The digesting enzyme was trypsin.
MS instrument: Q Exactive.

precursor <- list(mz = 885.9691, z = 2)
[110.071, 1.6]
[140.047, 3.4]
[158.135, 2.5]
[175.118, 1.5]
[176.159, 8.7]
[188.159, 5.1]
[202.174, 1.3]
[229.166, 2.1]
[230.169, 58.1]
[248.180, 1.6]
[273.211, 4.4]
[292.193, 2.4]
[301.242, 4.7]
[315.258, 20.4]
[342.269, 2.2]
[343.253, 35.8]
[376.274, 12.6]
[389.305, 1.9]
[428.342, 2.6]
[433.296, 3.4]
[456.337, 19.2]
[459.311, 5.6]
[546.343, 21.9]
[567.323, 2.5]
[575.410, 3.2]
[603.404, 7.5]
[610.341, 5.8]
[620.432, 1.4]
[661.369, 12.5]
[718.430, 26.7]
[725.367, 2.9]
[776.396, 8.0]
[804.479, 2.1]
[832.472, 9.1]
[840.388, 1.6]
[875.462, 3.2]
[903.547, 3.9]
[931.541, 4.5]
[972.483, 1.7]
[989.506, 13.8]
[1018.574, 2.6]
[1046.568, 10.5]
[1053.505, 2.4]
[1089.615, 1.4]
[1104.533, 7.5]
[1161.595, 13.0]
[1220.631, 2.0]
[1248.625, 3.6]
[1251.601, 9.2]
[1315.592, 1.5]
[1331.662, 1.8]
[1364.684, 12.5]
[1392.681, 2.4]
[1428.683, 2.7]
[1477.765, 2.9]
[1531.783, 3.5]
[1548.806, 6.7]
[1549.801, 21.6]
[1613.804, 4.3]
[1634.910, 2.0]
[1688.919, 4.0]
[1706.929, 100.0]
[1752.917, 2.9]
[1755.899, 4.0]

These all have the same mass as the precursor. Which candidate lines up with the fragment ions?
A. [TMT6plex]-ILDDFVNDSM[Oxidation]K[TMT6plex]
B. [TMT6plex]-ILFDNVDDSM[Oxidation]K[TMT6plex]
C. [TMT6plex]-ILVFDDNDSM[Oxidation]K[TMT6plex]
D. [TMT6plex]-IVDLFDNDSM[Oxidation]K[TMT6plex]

B

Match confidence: 99%
Assignments: 230.169 [intact tag], 343.253 [b1+], 718.430 [b4+], 546.343 [y3-CH4SO+], 315.258 [a1+], 456.337 [b2+], 989.506 [y7-CH4SO+], 1161.595 [b8+], 376.274 [y1+], 1364.684 [y10-CH4SO+], 661.369 [y4-CH4SO+], 1046.568 [b7+], 1251.601 [y9-CH4SO+], 832.472 [b5+], 776.396 [y5-CH4SO+], 1104.533 [y8-CH4SO+], 603.404 [b3+], 610.341 [y3+], 459.311 [y2-CH4SO+], 931.541 [b6+], 903.547 [a6+], 1248.625 [b9+], 875.462 [y6-CH4SO+], 575.410 [a3+], 725.367 [y4+], 1428.683 [y10+], 1018.574 [a7+], 428.342 [a2+], 1053.505 [y7+], 804.479 [a5+], 1220.631 [a9+], 1331.662 [b10-CH4SO+], 840.388 [y5+], 1315.592 [y9+]